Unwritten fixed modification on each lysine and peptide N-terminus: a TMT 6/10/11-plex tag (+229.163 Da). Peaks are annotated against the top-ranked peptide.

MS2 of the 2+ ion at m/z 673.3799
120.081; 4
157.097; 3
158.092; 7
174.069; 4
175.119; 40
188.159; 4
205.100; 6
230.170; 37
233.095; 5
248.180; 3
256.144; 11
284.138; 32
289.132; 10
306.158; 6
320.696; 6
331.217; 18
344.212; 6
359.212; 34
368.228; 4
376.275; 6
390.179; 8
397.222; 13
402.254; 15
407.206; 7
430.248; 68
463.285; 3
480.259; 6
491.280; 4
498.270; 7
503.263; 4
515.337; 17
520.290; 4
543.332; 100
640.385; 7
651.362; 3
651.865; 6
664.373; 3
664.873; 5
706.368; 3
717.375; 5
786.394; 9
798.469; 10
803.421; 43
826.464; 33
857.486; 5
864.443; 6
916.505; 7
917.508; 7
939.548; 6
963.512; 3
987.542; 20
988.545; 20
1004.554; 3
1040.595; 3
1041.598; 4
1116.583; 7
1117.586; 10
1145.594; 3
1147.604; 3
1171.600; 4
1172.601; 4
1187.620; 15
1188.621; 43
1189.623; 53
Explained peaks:
175.119: y_1
306.158: y_2
407.206: y_3
520.290: y_4
706.368: y_5
803.421: y_6
916.505: y_7
987.542: y_8
359.212: b_1
430.248: b_2
543.332: b_3
640.385: b_4
826.464: b_5
939.548: b_6
1040.595: b_7
158.092: y_1-NH3
289.132: y_2-NH3
390.179: y_3-NH3
503.263: y_4-NH3
786.394: y_6-NH3
331.217: a_1
402.254: a_2
515.337: a_3
798.469: a_5
664.373: precursor-H2O^2+
205.100: int TM-CO
233.095: int TM
256.144: int PW-CO
284.138: int PW
397.222: int IPW
498.270: int PWIT
230.170: cleaved tag
664.873: precursor-H2O^2+ isotope
917.508: y_7 isotope
988.545: y_8 isotope
1041.598: b_7 isotope
Possible peptides:
1. EAIPWITMR: 99%
Formula: C59[13C]4H101N14[15N]O15S
Calculated mass: 1344.7427 Da
Error: +1.9 ppm
Bond coverage: 8 of 8
Source protein: Titin (sls, Q9I7U4)
Protein's organism: Drosophila melanogaster
Neutral mass: 1344.745 Da
Order not shown by the fragments: none

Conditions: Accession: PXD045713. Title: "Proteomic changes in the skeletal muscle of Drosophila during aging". Source species: Drosophila melanogaster. Recorded for this sample: run type: fraction series; strain: w1118; material: thorax (skeletal muscle), male; mixed conditions: age 1 week and 8 weeks; fraction: 2. Digestion was done with trypsin. The instrument in this experiment was Orbitrap Fusion; ions were fragmented by HCD.